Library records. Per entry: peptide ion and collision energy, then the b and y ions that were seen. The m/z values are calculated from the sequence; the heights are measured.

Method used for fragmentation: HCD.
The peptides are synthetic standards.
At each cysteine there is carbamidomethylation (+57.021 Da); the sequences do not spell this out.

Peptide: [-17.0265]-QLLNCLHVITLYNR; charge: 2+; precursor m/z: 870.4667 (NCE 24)
Mz=175.1190, height=12, ann=y1
Mz=289.1619, height=17, ann=y2
Mz=338.2074, height=4, ann=b3
Mz=452.2252, height=35, ann=y3
Mz=508.2878, height=14, ann=y8^2
Mz=564.8298, height=4, ann=y9^2
Mz=565.3093, height=24, ann=y4
Mz=612.2810, height=44, ann=b5
Mz=644.8452, height=23, ann=y10^2
Mz=666.3569, height=76, ann=y5
Mz=701.8666, height=38, ann=y11^2
Mz=725.3651, height=4, ann=b6
Mz=758.4086, height=20, ann=y12^2
Mz=779.4410, height=100, ann=y6
Mz=878.5094, height=64, ann=y7
Mz=961.4924, height=67, ann=b8
Mz=1015.5684, height=74, ann=y8
Mz=1074.5764, height=48, ann=b9
Mz=1128.6523, height=20, ann=y9
Mz=1175.6241, height=10, ann=b10
Mz=1288.7083, height=17, ann=b11
Mz=1451.7715, height=4, ann=b12
Mz=1565.8145, height=4, ann=b13

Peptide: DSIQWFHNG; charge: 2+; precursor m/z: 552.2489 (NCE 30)
Mz=190.0822, height=5, ann=y2
Mz=203.0663, height=37, ann=b2
Mz=316.1503, height=15, ann=b3
Mz=327.1411, height=93, ann=y3
Mz=444.2089, height=13, ann=b4
Mz=451.2194, height=12, ann=y7^2
Mz=474.2096, height=61, ann=y4
Mz=630.2882, height=9, ann=b5
Mz=660.2889, height=100, ann=y5
Mz=788.3475, height=60, ann=y6
Mz=901.4315, height=11, ann=y7

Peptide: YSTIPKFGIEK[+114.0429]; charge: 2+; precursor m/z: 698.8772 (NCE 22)
Mz=251.1026, height=4, ann=b2
Mz=261.1557, height=13, ann=y1
Mz=352.1503, height=12, ann=b3
Mz=390.1983, height=6, ann=y2
Mz=419.2289, height=5, ann=b7^2
Mz=465.2344, height=13, ann=b4
Mz=466.7636, height=8, ann=y7^2
Mz=503.2824, height=1, ann=y3
Mz=523.3057, height=2, ann=y8^2
Mz=560.3038, height=2, ann=y4
Mz=573.8295, height=6, ann=y9^2
Mz=617.3455, height=5, ann=y10^2
Mz=690.3821, height=7, ann=b6
Mz=707.3723, height=2, ann=y5
Mz=835.4672, height=2, ann=y6
Mz=837.4505, height=1, ann=b7
Mz=894.4720, height=1, ann=b8
Mz=932.5200, height=100, ann=y7
Mz=1007.5560, height=7, ann=b9
Mz=1045.6040, height=5, ann=y8
Mz=1136.5986, height=10, ann=b10
Mz=1146.6517, height=6, ann=y9
Mz=1233.6837, height=1, ann=y10

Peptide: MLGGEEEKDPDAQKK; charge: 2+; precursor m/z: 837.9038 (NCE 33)
Mz=147.1128, height=7, ann=y1
Mz=245.1318, height=17, ann=b2
Mz=275.2078, height=23, ann=y2
Mz=302.1533, height=6, ann=b3
Mz=359.1747, height=4, ann=b4
Mz=403.2664, height=6, ann=y3
Mz=474.3035, height=29, ann=y4
Mz=488.2173, height=4, ann=b5
Mz=617.2599, height=6, ann=b6
Mz=686.3832, height=100, ann=y6
Mz=715.8416, height=50, ann=y13^2
Mz=746.3026, height=7, ann=b7
Mz=772.3835, height=21, ann=y14^2
Mz=801.4101, height=19, ann=y7
Mz=874.3975, height=6, ann=b8
Mz=929.5051, height=13, ann=y8
Mz=989.4244, height=63, ann=b9
Mz=1058.5476, height=13, ann=y9
Mz=1187.5902, height=10, ann=y10
Mz=1201.5042, height=14, ann=b11
Mz=1272.5413, height=6, ann=b12
Mz=1316.6328, height=3, ann=y11
Mz=1400.5999, height=11, ann=b13
Mz=1430.6758, height=24, ann=y13